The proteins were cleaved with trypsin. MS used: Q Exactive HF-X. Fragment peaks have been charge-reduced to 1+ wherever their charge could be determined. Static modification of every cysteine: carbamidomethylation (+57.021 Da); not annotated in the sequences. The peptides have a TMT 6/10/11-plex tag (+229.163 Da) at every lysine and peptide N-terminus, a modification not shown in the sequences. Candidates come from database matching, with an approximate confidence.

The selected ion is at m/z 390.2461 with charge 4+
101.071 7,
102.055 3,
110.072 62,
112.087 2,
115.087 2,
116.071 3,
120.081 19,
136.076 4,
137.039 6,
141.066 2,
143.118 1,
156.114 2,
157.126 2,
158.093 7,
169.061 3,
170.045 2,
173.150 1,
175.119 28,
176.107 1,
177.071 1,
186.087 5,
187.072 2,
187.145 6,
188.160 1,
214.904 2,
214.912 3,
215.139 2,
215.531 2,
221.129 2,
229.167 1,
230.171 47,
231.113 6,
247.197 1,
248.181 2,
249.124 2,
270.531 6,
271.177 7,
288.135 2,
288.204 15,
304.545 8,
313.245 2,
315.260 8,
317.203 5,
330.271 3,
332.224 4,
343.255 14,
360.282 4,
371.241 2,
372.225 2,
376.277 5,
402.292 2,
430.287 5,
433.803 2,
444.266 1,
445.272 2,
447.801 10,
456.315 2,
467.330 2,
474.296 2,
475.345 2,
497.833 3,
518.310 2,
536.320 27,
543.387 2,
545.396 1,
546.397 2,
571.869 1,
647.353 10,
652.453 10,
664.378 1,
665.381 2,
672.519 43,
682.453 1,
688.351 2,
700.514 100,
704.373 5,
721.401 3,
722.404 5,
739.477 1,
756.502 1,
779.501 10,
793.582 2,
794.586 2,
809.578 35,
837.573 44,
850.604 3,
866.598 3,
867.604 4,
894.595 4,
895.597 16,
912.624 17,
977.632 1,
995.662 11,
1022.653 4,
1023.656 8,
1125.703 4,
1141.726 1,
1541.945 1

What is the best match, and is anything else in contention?
1. LKHGQFTLR (near certain, 99%)

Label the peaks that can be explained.
immonium Q (101.071); immonium H (110.072); immonium R-NH3 (112.087); immonium F (120.081); y1-NH3 (158.093); y1 (175.119); internal-GQ (186.087); internal-TL-CO (187.145); internal-TL (215.139); internal-FT-CO (221.129); tag ion (230.171); internal-FT-H2O (231.113); internal-FT (249.124); y2-NH3 (271.177); y2 (288.204); a1 (315.260); b1 (343.255); y3-H2O (371.241); y3-NH3 (372.225); b4^2 (447.801); y4-H2O (518.310); y4 (536.320); y5-NH3 (647.353); y5 (664.378); a2 (672.519); b2 (700.514); y6-NH3 (704.373); y6 (721.401); a3 (809.578); b3 (837.573); a4 (866.598); b4 (894.595); b5 (1022.653)

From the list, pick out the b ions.
b1, b2, b3, b4 and b5.

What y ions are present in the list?
y1, y2, y4, y5 and y6.

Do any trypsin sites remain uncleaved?
Number missed: 1, directly after K2.

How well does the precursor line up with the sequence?
-0.2 ppm, based on a calculated m/z of 390.2462.